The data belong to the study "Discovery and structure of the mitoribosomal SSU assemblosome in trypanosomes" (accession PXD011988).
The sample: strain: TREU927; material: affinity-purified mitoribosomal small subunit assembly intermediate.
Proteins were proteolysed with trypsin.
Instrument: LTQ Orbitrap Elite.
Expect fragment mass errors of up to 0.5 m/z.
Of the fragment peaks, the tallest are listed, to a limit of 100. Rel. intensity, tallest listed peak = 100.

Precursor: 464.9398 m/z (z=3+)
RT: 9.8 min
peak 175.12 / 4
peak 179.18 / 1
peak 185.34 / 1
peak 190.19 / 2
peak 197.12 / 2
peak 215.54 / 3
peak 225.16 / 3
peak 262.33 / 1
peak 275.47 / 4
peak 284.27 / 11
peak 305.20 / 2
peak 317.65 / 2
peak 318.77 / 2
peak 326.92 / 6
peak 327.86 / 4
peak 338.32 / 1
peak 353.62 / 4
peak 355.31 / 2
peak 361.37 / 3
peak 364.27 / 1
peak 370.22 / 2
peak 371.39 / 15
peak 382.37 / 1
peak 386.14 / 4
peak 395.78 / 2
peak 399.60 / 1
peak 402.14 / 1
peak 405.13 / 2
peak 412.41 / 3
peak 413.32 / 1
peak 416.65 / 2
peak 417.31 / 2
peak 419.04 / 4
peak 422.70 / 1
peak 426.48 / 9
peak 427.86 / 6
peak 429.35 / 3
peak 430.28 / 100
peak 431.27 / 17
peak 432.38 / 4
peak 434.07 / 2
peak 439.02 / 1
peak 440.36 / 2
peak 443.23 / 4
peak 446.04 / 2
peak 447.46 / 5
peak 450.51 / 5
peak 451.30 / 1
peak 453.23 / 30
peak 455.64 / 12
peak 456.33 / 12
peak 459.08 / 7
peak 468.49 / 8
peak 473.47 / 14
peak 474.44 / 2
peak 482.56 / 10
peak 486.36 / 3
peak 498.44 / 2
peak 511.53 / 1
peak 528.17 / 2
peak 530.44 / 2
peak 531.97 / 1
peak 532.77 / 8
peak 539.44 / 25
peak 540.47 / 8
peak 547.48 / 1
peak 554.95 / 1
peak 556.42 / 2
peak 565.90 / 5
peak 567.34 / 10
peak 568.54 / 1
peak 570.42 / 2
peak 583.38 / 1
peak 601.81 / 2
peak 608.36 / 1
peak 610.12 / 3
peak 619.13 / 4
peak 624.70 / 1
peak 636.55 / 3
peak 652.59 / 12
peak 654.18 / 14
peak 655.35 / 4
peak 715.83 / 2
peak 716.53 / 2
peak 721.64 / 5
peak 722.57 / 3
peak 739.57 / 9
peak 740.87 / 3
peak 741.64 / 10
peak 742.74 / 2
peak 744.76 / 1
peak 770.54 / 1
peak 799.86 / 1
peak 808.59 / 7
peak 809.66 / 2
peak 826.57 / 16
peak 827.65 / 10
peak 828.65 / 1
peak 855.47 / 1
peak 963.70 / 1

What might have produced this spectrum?
1. RVVALLSSHPSAR | 0.99

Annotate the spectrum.
175.12 (y1) | 430.28 (y4) | 567.34 (y5) | 284.27 (y5 2+) | 371.39 (y7 2+) | 427.86 (y8 2+) | 619.13 (y12 2+) | 426.48 (b4) | 539.44 (b5) | 652.59 (b6) | 326.92 (b6 2+) | 739.57 (b7) | 826.57 (b8) | 482.56 (b9 2+) | 808.59 (b8-H2O) | 473.47 (b9-H2O 2+) | 431.27 (y4 13C) | 540.47 (b5 13C) | 809.66 (b8-H2O 13C) | 827.65 (b8 13C)

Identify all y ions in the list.
y1, y4, y5, y7, y8 and y12.

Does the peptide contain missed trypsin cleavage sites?
1; cleavage was missed after R1.

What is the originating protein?
Uncharacterized protein (Tb06.3A7.700, Q585C7), residues 64 to 76.